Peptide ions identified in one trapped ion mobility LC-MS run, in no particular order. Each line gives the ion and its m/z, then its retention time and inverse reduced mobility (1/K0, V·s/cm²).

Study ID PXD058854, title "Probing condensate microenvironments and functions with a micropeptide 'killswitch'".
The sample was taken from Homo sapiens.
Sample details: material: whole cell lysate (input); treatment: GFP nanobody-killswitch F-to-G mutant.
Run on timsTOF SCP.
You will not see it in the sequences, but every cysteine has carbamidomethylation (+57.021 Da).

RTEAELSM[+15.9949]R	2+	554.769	13.9	0.883
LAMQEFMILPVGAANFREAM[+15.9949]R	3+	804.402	54.7	1.081
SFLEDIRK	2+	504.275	27.5	0.842
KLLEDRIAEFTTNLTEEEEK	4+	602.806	42.8	0.865
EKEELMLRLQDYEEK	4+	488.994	34.3	0.811
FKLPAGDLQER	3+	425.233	29.4	0.754
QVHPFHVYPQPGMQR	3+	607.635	24.8	0.945
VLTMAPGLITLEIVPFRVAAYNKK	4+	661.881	59.2	0.930
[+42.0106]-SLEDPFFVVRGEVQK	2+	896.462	51.0	1.141
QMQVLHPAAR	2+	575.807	17.6	0.905
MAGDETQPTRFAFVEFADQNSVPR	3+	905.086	44.6	0.975
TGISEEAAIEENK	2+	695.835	21.8	0.968
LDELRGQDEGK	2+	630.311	12.9	0.930
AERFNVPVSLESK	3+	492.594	32.3	0.737
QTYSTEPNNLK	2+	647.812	15.9	0.945
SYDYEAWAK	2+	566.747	28.7	0.895
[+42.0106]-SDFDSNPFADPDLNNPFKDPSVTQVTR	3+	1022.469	52.0	1.027
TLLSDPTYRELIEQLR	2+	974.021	49.1	1.184
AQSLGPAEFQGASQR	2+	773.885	26.0	1.022
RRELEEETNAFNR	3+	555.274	17.3	0.806
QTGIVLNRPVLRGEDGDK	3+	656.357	26.4	0.891
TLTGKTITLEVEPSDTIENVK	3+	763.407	39.0	1.010
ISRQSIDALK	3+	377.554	19.2	0.713
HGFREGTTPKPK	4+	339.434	11.0	0.687
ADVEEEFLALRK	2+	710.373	38.6	1.022
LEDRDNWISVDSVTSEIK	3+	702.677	42.2	0.900
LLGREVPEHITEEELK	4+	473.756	29.7	0.813
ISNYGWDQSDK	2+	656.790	21.7	0.940
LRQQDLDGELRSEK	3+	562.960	18.9	0.856
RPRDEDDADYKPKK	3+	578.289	10.6	0.798
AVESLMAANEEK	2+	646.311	23.2	0.971
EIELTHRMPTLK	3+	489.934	28.7	0.781
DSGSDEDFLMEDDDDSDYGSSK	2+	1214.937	34.0	1.225
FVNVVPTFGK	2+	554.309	39.9	0.879
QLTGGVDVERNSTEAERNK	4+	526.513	16.4	0.820
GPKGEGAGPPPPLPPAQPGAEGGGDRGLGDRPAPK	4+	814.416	24.0	1.079
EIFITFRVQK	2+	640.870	38.9	0.947
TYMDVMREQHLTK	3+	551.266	27.0	0.799
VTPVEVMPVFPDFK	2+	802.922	53.8	1.046
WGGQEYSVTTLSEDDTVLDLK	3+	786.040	48.3	0.987
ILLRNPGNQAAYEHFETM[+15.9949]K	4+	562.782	32.0	0.838
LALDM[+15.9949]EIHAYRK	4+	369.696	30.7	0.684
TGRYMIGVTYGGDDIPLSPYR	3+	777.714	43.1	0.929
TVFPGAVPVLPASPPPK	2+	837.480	44.8	1.068
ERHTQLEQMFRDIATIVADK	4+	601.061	56.1	0.850
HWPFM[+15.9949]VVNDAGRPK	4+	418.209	30.8	0.746
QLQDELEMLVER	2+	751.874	48.7	1.024
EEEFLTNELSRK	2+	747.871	29.7	1.023
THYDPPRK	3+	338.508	10.7	0.663
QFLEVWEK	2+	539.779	39.2	0.867
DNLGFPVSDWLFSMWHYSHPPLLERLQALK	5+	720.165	63.0	0.942
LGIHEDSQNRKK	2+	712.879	10.9	0.987